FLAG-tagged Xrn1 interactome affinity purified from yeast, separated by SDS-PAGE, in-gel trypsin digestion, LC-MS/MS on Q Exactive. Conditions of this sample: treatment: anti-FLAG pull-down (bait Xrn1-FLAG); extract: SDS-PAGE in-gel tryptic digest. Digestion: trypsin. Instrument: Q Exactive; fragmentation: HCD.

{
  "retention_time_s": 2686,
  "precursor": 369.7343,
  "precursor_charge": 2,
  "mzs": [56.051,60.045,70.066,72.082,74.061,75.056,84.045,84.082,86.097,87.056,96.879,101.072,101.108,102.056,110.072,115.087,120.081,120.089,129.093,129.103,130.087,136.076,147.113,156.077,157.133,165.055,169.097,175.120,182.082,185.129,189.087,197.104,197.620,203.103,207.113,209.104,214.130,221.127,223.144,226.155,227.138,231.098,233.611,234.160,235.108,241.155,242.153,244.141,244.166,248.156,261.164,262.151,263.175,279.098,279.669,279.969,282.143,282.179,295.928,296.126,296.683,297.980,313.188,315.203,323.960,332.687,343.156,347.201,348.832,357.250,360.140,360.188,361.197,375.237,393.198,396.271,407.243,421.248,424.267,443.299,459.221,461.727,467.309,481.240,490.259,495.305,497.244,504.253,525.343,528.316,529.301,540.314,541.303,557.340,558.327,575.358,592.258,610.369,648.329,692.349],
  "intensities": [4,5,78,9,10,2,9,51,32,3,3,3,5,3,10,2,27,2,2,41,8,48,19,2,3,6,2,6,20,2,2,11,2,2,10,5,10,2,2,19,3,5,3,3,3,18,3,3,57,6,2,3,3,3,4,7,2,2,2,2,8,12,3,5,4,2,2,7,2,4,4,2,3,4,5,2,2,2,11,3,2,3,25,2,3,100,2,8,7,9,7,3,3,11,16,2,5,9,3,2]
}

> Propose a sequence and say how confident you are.
GRPLAPK
Reliability: probable, 90%

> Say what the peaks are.
495.31 -> b5, 70.07 -> immonium P, 244.17 -> y2, 84.08 -> immonium K-17, 129.10 -> y1-18, 86.10 -> immonium L/I, 467.31 -> a5, 226.16 -> y2-18, 147.11 -> y1, 197.10 -> b2-17, 424.27 -> b4, 214.13 -> b2, 296.68 -> b6^2, 130.09 -> y1-17, 525.34 -> y5, 248.16 -> b5^2, 101.11 -> immonium K, 315.20 -> y3, 263.18 -> y5^2, 227.14 -> y2-17, 396.27 -> a4, 407.24 -> b4-17

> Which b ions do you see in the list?
b2, b4, b5 and b6.

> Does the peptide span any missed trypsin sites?
Zero missed sites.

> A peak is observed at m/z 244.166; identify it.
The signal at m/z 244.166 is annotated y2: the last 2 residues (PK), charge 1+.

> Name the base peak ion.
The annotation at m/z 495.305 is b5, which stands for the first 5 residues (GRPLA), charge 1+.